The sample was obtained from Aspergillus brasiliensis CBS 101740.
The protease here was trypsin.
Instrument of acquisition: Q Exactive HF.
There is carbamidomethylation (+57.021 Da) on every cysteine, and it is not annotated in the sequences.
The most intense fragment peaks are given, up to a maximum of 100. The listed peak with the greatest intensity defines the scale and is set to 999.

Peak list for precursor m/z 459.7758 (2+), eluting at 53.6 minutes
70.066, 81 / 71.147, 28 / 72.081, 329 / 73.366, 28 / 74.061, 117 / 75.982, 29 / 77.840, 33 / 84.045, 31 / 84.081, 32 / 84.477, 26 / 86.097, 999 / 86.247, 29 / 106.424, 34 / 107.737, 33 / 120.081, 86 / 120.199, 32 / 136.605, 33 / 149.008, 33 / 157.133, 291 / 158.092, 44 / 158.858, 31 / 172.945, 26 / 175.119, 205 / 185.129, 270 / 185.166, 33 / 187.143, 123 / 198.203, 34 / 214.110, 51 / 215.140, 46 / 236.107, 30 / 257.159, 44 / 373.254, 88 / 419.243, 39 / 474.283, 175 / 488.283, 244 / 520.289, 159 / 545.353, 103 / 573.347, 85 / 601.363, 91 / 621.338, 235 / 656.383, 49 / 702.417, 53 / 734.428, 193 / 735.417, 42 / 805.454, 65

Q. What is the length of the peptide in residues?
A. Its length is 8 residues.

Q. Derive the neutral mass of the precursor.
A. That works out to 917.537 Da: (m/z − 1.00728) × 2.

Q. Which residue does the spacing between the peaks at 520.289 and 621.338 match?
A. The separation is 101.049, consistent with threonine (T) at residue mass 101.048.

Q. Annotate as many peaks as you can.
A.
y1 +R 175.119
y3 +ML 419.243
y4 +T 520.289
y5 +T 621.338
y6 +L 734.428
y7 +A 805.454
b2 +LA 185.129
y1-NH3 158.092
a2 157.133
internal-LT-CO 187.143
internal-LT 215.140
T immonium 74.061
L/I immonium 86.097

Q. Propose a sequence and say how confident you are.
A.
1. LALTTMLR [0.99]

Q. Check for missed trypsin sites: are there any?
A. None were missed.

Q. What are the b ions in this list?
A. b2.